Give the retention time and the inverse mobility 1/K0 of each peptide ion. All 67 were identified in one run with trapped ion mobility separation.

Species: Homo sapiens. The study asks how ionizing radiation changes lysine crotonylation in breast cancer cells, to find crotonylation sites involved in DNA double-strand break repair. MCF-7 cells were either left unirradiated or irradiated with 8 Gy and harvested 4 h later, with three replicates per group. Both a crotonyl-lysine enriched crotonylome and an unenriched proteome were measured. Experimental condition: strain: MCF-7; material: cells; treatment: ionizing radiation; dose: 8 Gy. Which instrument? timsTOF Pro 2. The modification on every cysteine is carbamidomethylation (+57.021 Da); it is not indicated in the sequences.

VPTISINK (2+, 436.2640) RT 18.6 min; 1/K0 = 0.777
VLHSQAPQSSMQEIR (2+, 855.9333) RT 11.4 min; 1/K0 = 1.082
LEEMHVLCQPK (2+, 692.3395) RT 18.6 min; 1/K0 = 1.028
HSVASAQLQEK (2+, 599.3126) RT 1.6 min; 1/K0 = 0.913
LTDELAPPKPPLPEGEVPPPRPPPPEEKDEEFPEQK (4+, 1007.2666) RT 45.3 min; 1/K0 = 1.113
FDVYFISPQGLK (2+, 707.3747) RT 65.2 min; 1/K0 = 0.990
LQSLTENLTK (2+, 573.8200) RT 22.2 min; 1/K0 = 0.902
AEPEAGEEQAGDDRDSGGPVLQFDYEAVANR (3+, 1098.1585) RT 49.7 min; 1/K0 = 1.062
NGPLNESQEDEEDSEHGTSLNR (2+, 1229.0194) RT 12.6 min; 1/K0 = 1.205
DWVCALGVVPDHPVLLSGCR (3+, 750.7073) RT 71.2 min; 1/K0 = 0.926
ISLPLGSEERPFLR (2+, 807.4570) RT 49.4 min; 1/K0 = 1.109
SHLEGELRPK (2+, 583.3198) RT 4.6 min; 1/K0 = 0.926
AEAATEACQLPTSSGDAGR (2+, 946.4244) RT 15.1 min; 1/K0 = 1.126
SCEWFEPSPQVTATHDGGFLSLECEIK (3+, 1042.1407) RT 70.5 min; 1/K0 = 1.068
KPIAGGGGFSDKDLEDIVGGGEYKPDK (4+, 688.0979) RT 40.9 min; 1/K0 = 0.973
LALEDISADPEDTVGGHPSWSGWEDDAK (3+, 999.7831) RT 62.3 min; 1/K0 = 0.964
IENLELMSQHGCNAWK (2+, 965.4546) RT 34.2 min; 1/K0 = 1.168
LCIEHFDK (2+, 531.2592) RT 14.5 min; 1/K0 = 0.893
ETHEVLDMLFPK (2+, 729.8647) RT 56.3 min; 1/K0 = 1.031
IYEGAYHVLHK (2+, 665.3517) RT 11.3 min; 1/K0 = 1.003
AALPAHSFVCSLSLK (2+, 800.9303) RT 43.2 min; 1/K0 = 1.123
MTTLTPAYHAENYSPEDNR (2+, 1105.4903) RT 25.0 min; 1/K0 = 1.225
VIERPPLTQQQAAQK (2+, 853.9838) RT 10.4 min; 1/K0 = 1.104
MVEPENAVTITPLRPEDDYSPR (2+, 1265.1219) RT 47.2 min; 1/K0 = 1.298
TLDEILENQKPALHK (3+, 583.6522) RT 27.8 min; 1/K0 = 0.844
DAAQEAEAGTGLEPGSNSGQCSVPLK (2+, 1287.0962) RT 36.5 min; 1/K0 = 1.273
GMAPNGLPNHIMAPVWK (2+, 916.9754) RT 49.5 min; 1/K0 = 1.155
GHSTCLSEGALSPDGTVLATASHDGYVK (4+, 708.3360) RT 39.7 min; 1/K0 = 1.014
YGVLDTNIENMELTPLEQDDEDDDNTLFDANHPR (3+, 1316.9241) RT 76.6 min; 1/K0 = 1.126
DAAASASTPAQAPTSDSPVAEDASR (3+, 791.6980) RT 22.2 min; 1/K0 = 0.941
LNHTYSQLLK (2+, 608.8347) RT 14.3 min; 1/K0 = 0.967
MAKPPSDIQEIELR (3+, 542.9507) RT 32.1 min; 1/K0 = 0.811
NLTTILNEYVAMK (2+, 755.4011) RT 68.5 min; 1/K0 = 1.048
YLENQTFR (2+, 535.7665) RT 14.0 min; 1/K0 = 0.884
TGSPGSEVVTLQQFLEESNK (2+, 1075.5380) RT 68.9 min; 1/K0 = 1.193
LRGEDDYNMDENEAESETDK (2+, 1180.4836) RT 14.9 min; 1/K0 = 1.203
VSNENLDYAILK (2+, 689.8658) RT 38.0 min; 1/K0 = 1.009
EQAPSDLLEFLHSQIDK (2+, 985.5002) RT 72.3 min; 1/K0 = 1.229
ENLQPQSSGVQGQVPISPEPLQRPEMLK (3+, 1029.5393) RT 48.6 min; 1/K0 = 1.061
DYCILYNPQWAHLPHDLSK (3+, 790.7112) RT 58.3 min; 1/K0 = 0.941
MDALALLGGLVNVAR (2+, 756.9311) RT 85.3 min; 1/K0 = 1.041
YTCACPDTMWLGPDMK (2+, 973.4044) RT 51.4 min; 1/K0 = 1.152
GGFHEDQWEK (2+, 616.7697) RT 9.3 min; 1/K0 = 0.912
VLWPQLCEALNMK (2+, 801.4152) RT 71.4 min; 1/K0 = 1.087
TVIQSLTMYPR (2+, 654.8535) RT 42.8 min; 1/K0 = 0.999
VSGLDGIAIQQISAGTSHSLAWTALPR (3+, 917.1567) RT 74.1 min; 1/K0 = 1.024
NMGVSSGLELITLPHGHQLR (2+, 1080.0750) RT 48.1 min; 1/K0 = 1.339
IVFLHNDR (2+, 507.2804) RT 13.2 min; 1/K0 = 0.857
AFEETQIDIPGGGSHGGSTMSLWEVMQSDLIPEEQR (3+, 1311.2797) RT 80.9 min; 1/K0 = 1.157
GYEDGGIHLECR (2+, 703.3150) RT 16.3 min; 1/K0 = 1.023
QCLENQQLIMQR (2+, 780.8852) RT 25.3 min; 1/K0 = 1.035
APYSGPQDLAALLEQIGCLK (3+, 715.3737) RT 85.8 min; 1/K0 = 0.990
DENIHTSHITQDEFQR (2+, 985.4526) RT 13.9 min; 1/K0 = 1.139
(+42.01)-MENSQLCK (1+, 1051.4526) RT 16.3 min; 1/K0 = 1.165
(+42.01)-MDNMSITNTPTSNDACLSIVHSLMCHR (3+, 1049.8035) RT 73.3 min; 1/K0 = 1.095
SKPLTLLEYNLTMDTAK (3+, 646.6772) RT 54.2 min; 1/K0 = 0.857
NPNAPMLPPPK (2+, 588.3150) RT 19.1 min; 1/K0 = 0.878
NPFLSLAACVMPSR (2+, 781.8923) RT 69.8 min; 1/K0 = 1.130
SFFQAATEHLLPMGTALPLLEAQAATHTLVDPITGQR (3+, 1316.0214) RT 85.5 min; 1/K0 = 1.321
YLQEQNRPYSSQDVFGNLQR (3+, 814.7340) RT 35.2 min; 1/K0 = 0.941
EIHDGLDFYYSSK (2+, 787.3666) RT 34.1 min; 1/K0 = 1.048
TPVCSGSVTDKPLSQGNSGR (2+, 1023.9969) RT 10.2 min; 1/K0 = 1.157
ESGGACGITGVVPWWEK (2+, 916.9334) RT 60.6 min; 1/K0 = 1.116
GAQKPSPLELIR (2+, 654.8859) RT 27.6 min; 1/K0 = 0.968
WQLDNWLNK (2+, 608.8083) RT 54.7 min; 1/K0 = 0.934
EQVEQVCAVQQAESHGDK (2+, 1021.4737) RT 12.9 min; 1/K0 = 1.247
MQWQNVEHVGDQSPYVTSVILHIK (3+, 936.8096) RT 61.7 min; 1/K0 = 1.084